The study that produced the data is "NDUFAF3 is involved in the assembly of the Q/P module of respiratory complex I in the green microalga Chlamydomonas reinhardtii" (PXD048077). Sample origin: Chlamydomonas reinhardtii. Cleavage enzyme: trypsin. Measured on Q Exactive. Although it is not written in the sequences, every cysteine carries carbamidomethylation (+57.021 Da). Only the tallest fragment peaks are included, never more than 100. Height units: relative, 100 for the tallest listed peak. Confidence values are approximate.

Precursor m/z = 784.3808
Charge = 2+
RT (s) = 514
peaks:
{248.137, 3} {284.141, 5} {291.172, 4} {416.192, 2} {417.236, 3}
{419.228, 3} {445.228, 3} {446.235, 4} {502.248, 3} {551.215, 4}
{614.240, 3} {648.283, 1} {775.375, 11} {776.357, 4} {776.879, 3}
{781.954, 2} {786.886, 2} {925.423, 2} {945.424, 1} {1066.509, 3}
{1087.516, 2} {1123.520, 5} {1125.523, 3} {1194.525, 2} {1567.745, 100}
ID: LGHHGTGDSTSVTGGGK
Conf.: 0.60
Competing matches: anything else 0.40
Peak identities: a4 at 417.236, y5 at 419.228, b4 at 445.228, b5 at 502.248, precursor-H2O^2+ at 775.375, b10-H2O at 945.424, y12 at 1066.509, y13 at 1123.520, precursor at 1567.745